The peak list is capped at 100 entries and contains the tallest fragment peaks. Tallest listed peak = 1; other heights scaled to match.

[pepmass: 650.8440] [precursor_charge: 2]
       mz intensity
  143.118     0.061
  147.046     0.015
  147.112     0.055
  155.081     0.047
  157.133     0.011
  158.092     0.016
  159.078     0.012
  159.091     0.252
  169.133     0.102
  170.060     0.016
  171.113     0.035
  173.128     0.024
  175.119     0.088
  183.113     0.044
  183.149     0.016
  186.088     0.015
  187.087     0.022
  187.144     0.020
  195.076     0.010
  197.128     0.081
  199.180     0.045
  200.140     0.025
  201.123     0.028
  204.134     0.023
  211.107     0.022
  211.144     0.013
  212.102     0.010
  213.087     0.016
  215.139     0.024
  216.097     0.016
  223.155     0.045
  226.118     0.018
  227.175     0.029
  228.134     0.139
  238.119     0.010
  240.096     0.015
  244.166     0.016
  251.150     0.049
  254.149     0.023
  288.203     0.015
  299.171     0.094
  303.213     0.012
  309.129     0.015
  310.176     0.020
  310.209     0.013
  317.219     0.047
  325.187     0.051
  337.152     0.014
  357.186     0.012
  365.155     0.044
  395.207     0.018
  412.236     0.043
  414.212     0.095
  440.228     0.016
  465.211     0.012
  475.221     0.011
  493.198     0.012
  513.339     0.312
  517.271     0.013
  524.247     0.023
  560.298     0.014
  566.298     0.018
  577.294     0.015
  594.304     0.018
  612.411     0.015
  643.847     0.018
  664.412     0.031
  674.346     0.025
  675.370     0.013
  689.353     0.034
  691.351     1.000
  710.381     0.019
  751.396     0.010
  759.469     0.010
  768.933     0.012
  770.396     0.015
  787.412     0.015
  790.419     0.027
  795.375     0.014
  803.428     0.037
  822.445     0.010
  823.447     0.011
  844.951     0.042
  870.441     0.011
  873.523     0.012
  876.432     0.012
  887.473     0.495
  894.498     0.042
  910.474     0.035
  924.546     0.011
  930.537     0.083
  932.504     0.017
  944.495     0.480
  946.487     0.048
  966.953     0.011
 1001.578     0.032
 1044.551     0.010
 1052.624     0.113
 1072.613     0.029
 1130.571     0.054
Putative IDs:
1. VAWGPVPGASGFR	firm
Formula: C61H89N17O15
Error: +0.8 ppm
Matched intensity: 56%
Backbone bonds with an ion: 7 of 12
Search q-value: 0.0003
Protein's organism: Homo sapiens
Measured neutral mass: 1299.673 Da
Residues the ladder does not order: V1-A2, G8-F12
Interpreted peaks: y1 175.12; y6 594.30; y7 691.35; y8 790.42; y9 887.47; y10 944.50; y11 1130.57; b2 171.11; b4 414.21; y1-NH3 158.09; y9-NH3 870.44; a2 143.12; internal-GP 155.08; internal-PV-CO 169.13; internal-PV 197.13; internal-GAS 216.10; internal-PGA 226.12; internal-GPV 254.15; internal-VPGA 325.19; internal-WGPV 440.23; imm(W) 159.09

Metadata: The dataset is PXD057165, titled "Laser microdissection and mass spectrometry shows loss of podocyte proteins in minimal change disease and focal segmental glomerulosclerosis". The sample material stems from Homo sapiens. Observational proteomic study comparing podocyte proteins in laser-microdissected glomeruli from kidney biopsies of adults with minimal change disease and primary focal segmental glomerulosclerosis against membranous nephropathy (proteinuric control) and time-zero kidney transplant biopsies (nonproteinuric control). Each case was processed and analysed separately by label-free LC-MS/MS. The sample: material: kidney glomeruli (laser-microdissected, FFPE biopsy); clinical group: membranous nephropathy. Digested with trypsin. Data were collected on Q Exactive.